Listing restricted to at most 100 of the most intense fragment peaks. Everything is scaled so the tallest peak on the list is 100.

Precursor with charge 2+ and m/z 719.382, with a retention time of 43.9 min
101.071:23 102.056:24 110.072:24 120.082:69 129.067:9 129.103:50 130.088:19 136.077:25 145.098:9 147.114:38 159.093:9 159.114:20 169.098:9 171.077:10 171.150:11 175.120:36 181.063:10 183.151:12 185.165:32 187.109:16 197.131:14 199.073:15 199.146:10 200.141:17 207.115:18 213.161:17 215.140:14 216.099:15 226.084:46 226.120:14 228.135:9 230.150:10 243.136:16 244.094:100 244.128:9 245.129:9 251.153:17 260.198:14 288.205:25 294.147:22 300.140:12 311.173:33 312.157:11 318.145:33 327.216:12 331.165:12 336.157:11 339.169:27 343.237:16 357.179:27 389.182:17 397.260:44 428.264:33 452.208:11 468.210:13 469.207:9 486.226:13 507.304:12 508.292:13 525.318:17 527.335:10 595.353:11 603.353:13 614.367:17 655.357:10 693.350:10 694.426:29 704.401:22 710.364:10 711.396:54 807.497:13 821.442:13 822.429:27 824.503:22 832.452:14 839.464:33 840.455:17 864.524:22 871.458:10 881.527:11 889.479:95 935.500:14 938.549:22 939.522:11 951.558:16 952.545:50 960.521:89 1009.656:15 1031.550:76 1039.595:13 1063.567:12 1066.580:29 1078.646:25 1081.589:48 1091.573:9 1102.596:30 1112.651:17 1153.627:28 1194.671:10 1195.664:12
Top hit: ENIELQWQHLK, probability 99%
Modified residues: none
Elemental formula: C65H100N18O19
Monoisotopic mass: 1436.7412 Da
Bonds covered: 9 of 10
Taxon: Saccharomyces cerevisiae
Residues the ladder does not order: E1-N2
Peak identities:
m/z 101.071: imm. Q
m/z 102.056: a1
m/z 110.072: imm. H
m/z 129.103: y1-H2O
m/z 130.088: y1-NH3
m/z 147.114: y1
m/z 159.093: imm. W
m/z 216.099: a2
m/z 226.084: b2-H2O
m/z 244.094: b2
m/z 260.198: y2
m/z 339.169: b3-H2O
m/z 357.179: b3
m/z 397.260: y3
m/z 452.208: int(WQH)
m/z 468.210: b4-H2O
m/z 486.226: b4
m/z 507.304: y4-H2O
m/z 508.292: y4-NH3
m/z 525.318: y4
m/z 711.396: y5
m/z 822.429: y6-NH3
m/z 839.464: y6
m/z 952.545: y7
m/z 1063.567: y8-H2O
m/z 1081.589: y8
m/z 1194.671: y9
m/z 1195.664: y9 iso1

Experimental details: The sample analysed here came from Saccharomyces cerevisiae. The peptides come from proteins digested with trypsin. Peptide fragmentation: HCD.